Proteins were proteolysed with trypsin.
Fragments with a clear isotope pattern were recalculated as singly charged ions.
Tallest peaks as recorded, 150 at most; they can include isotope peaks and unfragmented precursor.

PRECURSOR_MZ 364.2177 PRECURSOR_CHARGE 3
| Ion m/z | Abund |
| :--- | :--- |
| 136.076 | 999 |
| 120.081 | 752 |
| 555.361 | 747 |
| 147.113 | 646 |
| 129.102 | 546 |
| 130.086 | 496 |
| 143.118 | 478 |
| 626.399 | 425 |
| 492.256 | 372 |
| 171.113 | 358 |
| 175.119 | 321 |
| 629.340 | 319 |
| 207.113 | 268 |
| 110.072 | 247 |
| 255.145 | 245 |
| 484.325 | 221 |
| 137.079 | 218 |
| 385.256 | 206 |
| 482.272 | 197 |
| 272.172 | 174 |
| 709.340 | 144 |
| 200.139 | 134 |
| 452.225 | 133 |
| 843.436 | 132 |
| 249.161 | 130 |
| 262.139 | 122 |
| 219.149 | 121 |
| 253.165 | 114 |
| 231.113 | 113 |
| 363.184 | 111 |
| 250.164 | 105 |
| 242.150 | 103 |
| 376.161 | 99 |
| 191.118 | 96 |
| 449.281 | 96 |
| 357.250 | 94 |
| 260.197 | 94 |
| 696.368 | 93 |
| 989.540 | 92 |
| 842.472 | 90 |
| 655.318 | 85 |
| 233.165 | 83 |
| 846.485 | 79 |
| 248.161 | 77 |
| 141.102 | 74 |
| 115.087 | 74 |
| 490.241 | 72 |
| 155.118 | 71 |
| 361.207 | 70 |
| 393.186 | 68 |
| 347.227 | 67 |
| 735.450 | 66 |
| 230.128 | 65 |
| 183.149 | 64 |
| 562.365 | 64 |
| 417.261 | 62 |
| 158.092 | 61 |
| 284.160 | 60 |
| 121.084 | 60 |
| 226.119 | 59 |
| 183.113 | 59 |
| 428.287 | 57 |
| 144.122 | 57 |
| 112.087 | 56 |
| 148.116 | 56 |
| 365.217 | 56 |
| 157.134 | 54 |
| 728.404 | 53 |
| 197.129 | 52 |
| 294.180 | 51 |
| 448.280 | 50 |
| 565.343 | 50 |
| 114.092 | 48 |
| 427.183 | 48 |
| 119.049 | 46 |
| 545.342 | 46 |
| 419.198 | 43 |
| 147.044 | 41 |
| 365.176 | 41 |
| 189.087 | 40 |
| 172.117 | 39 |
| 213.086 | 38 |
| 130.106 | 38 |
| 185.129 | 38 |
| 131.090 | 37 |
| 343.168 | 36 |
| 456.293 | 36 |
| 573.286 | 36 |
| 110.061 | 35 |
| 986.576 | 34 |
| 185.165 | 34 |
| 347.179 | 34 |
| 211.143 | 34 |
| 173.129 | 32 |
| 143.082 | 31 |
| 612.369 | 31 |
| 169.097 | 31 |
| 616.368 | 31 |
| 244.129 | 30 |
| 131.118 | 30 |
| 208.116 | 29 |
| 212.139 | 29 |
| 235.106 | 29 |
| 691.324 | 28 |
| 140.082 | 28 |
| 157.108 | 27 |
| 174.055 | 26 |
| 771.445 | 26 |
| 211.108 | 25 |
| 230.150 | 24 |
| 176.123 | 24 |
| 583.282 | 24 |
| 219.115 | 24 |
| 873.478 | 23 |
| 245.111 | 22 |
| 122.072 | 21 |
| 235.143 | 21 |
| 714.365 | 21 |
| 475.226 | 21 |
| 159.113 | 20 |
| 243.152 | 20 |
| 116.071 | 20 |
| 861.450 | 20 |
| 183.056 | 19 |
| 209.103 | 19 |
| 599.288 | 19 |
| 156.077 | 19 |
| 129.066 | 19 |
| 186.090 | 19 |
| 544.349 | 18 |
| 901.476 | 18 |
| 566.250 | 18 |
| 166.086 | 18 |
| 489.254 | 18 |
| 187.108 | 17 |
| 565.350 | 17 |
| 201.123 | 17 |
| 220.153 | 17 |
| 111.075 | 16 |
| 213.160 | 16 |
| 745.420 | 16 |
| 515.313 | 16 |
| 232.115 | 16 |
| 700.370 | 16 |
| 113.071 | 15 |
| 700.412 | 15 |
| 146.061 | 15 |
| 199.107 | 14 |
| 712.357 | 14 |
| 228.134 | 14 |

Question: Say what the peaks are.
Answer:
110.072 imm. H
111.075 imm. H+i
129.102 y1-H2O
130.086 y1-NH3
130.106 y1-H2O+i
131.090 y1-NH3+i
147.113 y1
148.116 y1+i
200.139 a2
211.108 b2-NH3
228.134 b2
260.197 y2
357.250 y3
428.287 y4
565.343 y5
735.450 y7
846.485 y8-NH3

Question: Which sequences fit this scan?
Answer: NIQGLHAPLK
Probability: 99%

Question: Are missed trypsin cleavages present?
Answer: The peptide contains none.

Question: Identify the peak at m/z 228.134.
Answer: The peak at m/z 228.134 is b2: the first 2 residues (NI), charge 1+.